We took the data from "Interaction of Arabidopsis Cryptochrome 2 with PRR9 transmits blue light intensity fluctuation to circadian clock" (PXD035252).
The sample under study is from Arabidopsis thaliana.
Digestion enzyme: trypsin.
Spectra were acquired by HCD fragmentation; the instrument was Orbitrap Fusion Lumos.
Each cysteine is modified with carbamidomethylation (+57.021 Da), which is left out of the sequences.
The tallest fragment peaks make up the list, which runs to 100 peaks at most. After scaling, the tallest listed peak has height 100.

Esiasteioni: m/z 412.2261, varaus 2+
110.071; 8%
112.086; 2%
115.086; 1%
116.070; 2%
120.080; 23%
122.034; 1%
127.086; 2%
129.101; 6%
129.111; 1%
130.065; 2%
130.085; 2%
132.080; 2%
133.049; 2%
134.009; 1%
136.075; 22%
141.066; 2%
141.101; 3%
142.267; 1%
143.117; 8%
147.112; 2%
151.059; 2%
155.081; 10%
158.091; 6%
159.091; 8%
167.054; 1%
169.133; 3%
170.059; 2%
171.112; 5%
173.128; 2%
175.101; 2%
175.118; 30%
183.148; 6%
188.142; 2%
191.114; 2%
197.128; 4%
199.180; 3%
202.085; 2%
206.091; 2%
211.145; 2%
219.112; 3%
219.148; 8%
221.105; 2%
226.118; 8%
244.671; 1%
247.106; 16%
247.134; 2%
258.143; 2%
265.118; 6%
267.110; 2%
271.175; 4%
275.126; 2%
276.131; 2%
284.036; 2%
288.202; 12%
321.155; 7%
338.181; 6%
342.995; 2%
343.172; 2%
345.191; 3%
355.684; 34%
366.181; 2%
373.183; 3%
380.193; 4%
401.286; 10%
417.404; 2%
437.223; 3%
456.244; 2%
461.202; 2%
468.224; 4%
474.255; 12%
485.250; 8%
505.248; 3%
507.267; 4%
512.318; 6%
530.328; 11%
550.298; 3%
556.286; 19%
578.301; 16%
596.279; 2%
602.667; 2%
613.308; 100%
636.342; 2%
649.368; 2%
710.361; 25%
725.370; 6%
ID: LPGAFYR (0.99)
Mods: none | Precursor error: -1.4 ppm | Bonds covered: 6 of 6 | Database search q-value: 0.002 | Neutral mass: 822.438 Da | Residues the ladder does not order: none
Ions assigned: {"175.118": "y1", "338.181": "y2", "485.250": "y3", "556.286": "y4", "613.308": "y5", "710.361": "y6", "355.684": "y6++", "211.145": "b2", "158.091": "y1-NH3", "321.155": "y2-NH3", "468.224": "y3-NH3", "596.279": "y5-NH3", "183.148": "a2", "127.086": "int(PG-CO)", "155.081": "int(PG)", "219.112": "int(AF)", "226.118": "int(PGA)", "276.131": "int(GAF)", "373.183": "int(PGAF)", "112.086": "imm R-NH3", "120.080": "imm F", "136.075": "imm Y"}